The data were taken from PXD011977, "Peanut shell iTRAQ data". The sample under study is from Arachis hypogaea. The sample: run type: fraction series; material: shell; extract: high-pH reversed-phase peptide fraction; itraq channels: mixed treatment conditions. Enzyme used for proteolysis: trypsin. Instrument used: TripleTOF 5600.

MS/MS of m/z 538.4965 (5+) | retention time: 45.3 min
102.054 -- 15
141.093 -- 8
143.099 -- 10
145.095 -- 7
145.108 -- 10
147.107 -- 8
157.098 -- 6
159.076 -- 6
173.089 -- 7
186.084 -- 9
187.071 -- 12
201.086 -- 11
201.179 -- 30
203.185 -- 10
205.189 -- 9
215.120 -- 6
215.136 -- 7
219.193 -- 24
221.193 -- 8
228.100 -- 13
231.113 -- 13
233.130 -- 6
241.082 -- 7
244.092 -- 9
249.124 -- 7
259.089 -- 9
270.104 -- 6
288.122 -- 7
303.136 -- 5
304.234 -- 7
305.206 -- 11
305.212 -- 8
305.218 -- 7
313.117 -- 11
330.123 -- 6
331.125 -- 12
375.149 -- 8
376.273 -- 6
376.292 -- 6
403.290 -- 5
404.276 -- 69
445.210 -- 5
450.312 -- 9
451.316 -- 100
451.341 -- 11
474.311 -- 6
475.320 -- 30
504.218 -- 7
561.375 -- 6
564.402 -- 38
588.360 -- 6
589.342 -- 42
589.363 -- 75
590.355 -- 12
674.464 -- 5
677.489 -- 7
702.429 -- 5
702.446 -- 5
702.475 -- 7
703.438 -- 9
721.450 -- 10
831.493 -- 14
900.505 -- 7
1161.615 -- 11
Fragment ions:
* 451.316 = y1 +K[+304.2054]
* 564.402 = y2 +I
* 677.489 = y3 +I
* 404.276 = b1 +[+304.2054]-V
* 475.320 = b2 +A
* 589.363 = b3 +N
* 702.446 = b4 +I
* 831.493 = b5 +E
* 1161.615 = b9
* 900.505 = b6-H2O
* 376.292 = a1
* 561.375 = a3
* 159.076 = internal SA
* 187.071 = internal GE
* 201.086 = internal AE
* 231.113 = internal FT-H2O
* 244.092 = internal GGE
* 249.124 = internal FT
* 288.122 = internal SAE
* 331.125 = internal ESGG
* 375.149 = internal SSAE
* 102.054 = imm. E
* 305.212 = whole tag
Best hit: [+304.2054]-VANIESGGEFTVSSAEEIIK[+304.2054] (confidence 0.90)
Modifications: an iTRAQ 8-plex tag on the N-terminus and an iTRAQ 8-plex tag on K20 | Formula: C104[13C]14H194N28[15N]2O40 | Theoretical neutral mass: 2687.4479 Da | Precursor mass error: -0.7 ppm | Bond coverage: 9 of 19 | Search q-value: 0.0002 | Order not fixed by the main ion series: S6-E9, F10-E17